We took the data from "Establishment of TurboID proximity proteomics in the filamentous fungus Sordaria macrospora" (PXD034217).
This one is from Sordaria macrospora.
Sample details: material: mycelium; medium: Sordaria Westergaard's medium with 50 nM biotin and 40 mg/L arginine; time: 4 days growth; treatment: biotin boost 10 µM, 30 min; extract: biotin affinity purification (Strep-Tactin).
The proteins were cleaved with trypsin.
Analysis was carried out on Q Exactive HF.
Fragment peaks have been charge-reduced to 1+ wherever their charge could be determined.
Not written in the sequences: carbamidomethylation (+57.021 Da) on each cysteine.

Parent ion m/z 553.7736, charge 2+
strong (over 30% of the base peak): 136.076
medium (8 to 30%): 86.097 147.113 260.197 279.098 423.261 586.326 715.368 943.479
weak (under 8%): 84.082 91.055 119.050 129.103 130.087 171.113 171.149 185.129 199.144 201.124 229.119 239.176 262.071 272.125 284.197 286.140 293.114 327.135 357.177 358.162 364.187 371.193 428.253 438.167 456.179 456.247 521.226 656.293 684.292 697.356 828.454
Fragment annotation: Imm-Y at 136.076 | y7 at 943.479 | Imm-L/I at 86.097 | b2 at 279.098 | y5 at 715.368 | y1 at 147.113 | y4 at 586.326 | y3 at 423.261 | y2 at 260.197 | y6 at 828.454 | internal N[+0.9840]L-28 at 201.124 | y1-18 at 129.103 | internal N[+0.9840]LE at 358.162 | internal EYY at 456.179 | b4 at 521.226 | y1-17 at 130.087 | internal YY at 327.135 | internal EY at 293.114 | internal N[+0.9840]L at 229.119 | Imm-K-17 at 84.082 | a5 at 656.293 | b5 at 684.292 | b2-17 at 262.071 | internal EYY-18 at 438.167 | a3 at 364.187 | y5-18 at 697.356
Candidate: YN[+0.9840]LEYYLK (confident)
Chemical formula: C54H75N9O16 | Intensity explained: 82% | Bonds covered: 7 of 7 | Protein: Pyruvate carboxylase (SMACR_05967, A0A8S8ZUM7) | Residues the ladder does not order: none